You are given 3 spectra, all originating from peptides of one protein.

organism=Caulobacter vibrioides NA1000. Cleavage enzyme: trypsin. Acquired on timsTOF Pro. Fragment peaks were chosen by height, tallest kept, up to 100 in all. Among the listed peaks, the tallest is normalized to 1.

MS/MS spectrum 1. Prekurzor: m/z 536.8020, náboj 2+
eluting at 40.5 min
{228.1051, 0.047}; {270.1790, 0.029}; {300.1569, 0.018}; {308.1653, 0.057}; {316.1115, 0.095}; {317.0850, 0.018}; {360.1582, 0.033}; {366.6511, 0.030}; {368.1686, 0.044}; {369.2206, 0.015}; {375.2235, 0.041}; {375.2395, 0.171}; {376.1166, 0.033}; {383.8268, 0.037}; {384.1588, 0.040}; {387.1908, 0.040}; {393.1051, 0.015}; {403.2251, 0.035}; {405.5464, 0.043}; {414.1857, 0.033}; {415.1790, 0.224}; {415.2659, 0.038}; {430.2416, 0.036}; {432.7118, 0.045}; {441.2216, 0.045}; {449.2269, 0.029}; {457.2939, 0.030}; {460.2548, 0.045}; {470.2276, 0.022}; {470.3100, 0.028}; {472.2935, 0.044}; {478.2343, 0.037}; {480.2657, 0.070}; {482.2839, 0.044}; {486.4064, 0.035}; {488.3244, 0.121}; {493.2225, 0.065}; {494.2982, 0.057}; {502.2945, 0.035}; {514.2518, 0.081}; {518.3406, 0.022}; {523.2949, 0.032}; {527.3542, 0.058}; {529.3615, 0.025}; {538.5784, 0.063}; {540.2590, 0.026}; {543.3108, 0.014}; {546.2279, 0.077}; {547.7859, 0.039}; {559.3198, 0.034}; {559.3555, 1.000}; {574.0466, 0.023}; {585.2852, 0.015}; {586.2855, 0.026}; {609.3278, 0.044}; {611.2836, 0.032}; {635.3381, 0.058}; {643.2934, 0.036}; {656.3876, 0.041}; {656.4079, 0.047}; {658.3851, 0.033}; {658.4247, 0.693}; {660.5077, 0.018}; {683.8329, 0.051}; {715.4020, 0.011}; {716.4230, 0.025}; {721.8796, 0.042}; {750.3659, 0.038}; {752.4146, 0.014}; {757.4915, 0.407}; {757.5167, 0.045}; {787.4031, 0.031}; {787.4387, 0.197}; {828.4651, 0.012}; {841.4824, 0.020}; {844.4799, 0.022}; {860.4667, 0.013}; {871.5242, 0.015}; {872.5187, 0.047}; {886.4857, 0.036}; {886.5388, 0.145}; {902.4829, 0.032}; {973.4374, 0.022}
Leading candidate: DAEVVALLSR
Posterior probability: 0.99
Alternative assignments: n/a
Explained peaks:
270.1790,internal VVA
300.1569,internal AEV
316.1115,b3
375.2395,y3
415.1790,b4
470.3100,y4-H2O
488.3244,y4
514.2518,b5
559.3555,y5
585.2852,b6
658.4247,y6
757.4915,y7
886.5388,y8

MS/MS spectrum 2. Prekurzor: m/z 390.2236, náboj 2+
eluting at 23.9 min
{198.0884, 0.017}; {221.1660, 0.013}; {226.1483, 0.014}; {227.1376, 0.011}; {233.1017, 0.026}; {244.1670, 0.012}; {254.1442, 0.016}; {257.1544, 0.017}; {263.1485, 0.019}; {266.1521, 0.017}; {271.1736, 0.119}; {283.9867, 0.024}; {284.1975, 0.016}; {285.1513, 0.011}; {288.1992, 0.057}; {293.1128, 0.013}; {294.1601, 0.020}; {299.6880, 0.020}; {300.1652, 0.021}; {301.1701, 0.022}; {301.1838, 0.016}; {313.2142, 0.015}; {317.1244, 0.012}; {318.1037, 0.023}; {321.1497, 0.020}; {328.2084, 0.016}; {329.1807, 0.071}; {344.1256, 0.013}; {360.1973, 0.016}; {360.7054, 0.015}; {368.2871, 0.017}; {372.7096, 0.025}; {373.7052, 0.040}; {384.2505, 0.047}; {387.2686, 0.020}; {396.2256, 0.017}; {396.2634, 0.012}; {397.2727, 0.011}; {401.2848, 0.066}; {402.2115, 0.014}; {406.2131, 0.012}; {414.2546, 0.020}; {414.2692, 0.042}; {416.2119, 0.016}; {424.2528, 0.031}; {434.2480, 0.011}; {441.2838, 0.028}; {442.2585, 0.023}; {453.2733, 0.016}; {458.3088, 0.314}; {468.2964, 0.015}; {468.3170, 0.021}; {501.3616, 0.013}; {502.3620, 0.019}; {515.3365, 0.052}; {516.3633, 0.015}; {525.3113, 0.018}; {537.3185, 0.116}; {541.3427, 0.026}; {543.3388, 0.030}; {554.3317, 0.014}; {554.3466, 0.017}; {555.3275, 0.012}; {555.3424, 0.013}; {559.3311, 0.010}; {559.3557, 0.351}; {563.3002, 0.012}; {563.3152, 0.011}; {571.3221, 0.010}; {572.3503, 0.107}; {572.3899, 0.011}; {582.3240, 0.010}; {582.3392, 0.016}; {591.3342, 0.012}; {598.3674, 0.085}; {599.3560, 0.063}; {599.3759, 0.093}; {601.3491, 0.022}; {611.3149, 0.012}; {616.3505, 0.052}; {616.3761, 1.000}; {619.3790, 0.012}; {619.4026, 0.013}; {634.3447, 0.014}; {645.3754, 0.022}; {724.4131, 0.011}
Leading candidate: YGTGLLR
Posterior probability: 0.99
Alternative assignments: n/a
Explained peaks:
271.1736,y2-NH3
284.1975,internal GLL
288.1992,y2
299.6880,y6-H2O++
329.1807,internal GTGL
401.2848,y3
441.2838,y4-NH3
458.3088,y4
541.3427,y5-H2O
559.3557,y5
598.3674,y6-H2O
599.3560,y6-NH3
616.3761,y6

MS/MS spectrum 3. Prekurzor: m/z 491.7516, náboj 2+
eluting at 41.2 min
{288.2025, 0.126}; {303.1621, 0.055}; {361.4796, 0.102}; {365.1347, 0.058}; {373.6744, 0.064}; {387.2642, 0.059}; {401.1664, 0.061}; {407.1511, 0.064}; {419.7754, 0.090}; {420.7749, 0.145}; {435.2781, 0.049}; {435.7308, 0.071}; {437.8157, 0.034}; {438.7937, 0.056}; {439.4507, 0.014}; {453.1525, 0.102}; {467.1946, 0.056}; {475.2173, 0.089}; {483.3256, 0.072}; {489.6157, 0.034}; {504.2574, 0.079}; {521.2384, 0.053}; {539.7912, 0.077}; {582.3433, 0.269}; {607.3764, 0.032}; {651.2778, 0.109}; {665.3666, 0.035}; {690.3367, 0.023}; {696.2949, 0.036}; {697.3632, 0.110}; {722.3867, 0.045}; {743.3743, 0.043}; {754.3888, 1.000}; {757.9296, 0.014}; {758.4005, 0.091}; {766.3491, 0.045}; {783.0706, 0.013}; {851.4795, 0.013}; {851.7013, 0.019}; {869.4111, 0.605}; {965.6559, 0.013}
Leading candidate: LDGDFFLR
Posterior probability: 0.99
Alternative assignments: n/a
Explained peaks:
288.2025,y2
401.1664,b4
435.2781,y3
467.1946,internal GDFF
582.3433,y4
697.3632,y5
754.3888,y6
869.4111,y7

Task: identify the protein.
Glycosyltransferase (CCNA_00466, A0A0H3C5G9).

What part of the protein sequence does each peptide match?
LDGDFFLR (74-81), YGTGLLR (148-154), DAEVVALLSR (307-316).

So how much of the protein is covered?
The peptides include 25 of the 414 residues of the protein (6%).